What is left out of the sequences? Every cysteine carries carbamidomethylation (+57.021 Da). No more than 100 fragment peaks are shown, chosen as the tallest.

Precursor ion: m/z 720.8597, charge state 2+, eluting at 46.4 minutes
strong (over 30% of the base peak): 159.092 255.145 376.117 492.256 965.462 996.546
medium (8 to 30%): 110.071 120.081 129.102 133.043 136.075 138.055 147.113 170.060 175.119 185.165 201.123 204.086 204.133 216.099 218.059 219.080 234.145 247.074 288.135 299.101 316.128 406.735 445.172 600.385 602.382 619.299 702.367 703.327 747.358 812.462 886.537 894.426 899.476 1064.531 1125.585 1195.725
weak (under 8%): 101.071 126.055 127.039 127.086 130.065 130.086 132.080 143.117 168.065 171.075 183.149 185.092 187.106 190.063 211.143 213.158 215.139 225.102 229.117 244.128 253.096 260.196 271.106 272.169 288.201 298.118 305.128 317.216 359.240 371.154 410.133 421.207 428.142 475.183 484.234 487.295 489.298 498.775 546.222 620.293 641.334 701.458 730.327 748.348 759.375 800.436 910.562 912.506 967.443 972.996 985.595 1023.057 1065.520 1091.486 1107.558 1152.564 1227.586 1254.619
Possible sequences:
1) WQ(deam)EPSPDIQALR (99%)
PTMs: deamidation on Q2; Calculated mass: 1439.7045 Da; Precursor error: +0.2 ppm; Explained intensity: 24%; Cleavages seen: 8 of 11; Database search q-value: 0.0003; Species: Psylliodes chrysocephalus
Annotated peaks: imm. Q (101.071) | imm. W (159.092) | y1 (175.119) | a2 (288.135) | y2 (288.201) | b2-H2O (298.118) | b2-NH3 (299.101) | b2 (316.128) | y3 (359.240) | y7(2+) (406.735) | b3-NH3 (428.142) | b3 (445.172) | y4 (487.295) | y9(2+) (498.775) | y5 (600.385) | y7 (812.462) | y9 (996.546) | y10 (1125.585)

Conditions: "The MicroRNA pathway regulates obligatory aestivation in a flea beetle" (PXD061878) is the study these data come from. The sample under study is from Psylliodes chrysocephalus. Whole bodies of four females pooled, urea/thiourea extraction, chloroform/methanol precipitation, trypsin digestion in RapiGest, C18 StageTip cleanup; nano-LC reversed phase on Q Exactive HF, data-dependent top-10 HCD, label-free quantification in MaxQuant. The sample: material: whole body, adult females (pool of 4). Digestion protease: trypsin. MS2 fragmentation method: HCD.